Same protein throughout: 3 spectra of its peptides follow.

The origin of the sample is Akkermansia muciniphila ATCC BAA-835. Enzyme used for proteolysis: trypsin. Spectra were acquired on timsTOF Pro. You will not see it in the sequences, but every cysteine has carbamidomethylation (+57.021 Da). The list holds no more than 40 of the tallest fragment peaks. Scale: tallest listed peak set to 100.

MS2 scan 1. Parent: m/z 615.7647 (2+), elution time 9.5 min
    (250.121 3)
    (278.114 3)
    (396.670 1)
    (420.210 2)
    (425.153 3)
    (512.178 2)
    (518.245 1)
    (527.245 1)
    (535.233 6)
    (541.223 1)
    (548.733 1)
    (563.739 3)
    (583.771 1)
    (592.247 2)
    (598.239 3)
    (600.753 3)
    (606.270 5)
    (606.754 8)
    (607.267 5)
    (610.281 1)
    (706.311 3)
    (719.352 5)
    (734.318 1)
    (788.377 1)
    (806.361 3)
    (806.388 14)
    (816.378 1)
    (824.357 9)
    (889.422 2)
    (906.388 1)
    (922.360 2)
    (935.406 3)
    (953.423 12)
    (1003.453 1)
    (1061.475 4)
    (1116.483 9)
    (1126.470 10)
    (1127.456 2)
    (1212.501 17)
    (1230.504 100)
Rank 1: NYM[Oxidation]SLADGSEK
Probability correct: 99%
Matched peaks: 250.121 is a(2); 278.114 is b(2); 420.210 is y(4); 425.153 is b(3); 512.178 is b(4); 535.233 is y(5); 583.771 is p-CH4SO^2; 606.270 is y(6); 606.754 is p-H2O^2; 719.352 is y(7); 788.377 is y(8)-H2O; 806.388 is y(8); 889.422 is y(9)-CH4SO; 935.406 is y(9)-H2O; 953.423 is y(9); 1116.483 is y(10)

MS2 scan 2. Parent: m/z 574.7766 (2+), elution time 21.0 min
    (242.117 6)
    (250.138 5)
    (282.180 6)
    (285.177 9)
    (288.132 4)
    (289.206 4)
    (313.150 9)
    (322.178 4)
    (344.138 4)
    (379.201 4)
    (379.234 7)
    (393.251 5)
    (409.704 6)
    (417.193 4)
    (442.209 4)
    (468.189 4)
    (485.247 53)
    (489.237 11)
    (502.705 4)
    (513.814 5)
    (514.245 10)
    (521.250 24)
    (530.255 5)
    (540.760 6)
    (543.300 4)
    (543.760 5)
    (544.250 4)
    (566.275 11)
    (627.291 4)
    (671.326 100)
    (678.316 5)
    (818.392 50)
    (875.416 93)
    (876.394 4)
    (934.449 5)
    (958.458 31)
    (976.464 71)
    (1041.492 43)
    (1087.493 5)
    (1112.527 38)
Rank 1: ATTGFWYFR
Probability correct: 99%
Matched peaks: 313.150 is b(4)-H2O; 409.704 is y(5)^2; 485.247 is y(3); 530.255 is y(8)-H2O^2; 671.326 is y(4); 818.392 is y(5); 875.416 is y(6); 958.458 is y(7)-H2O; 976.464 is y(7)

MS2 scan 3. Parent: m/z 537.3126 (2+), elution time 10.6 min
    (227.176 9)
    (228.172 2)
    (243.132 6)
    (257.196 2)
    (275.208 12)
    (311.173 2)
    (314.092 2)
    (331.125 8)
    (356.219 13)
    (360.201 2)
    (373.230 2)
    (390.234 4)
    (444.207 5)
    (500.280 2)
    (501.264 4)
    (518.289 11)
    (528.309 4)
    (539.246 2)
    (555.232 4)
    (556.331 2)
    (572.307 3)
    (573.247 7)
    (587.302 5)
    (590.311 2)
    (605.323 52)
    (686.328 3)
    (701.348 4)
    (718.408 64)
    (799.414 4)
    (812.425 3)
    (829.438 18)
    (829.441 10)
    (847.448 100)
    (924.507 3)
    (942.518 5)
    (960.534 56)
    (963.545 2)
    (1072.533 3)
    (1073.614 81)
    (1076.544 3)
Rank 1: ILELSQDKK
Probability correct: 99%
Matched peaks: 227.176 is b(2); 243.132 is int LE; 257.196 is y(2)-H2O; 275.208 is y(2); 331.125 is int SQD; 356.219 is b(3); 390.234 is y(3); 444.207 is int LSQD; 500.280 is y(4)-H2O; 501.264 is y(4)-NH3; 518.289 is y(4); 528.309 is p-H2O^2; 556.331 is b(5); 605.323 is y(5); 718.408 is y(6); 799.414 is b(7); 829.441 is y(7)-H2O; 847.448 is y(7); 942.518 is y(8)-H2O; 960.534 is y(8); 1073.614 is p

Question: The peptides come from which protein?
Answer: Uncharacterized protein (Amuc_2112, B2UPP3).

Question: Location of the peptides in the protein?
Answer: ATTGFWYFR (629-637), NYMSLADGSEK (924-934), ILELSQDKK (948-956).

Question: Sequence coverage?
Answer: That is 29 of 969 residues, so 3%.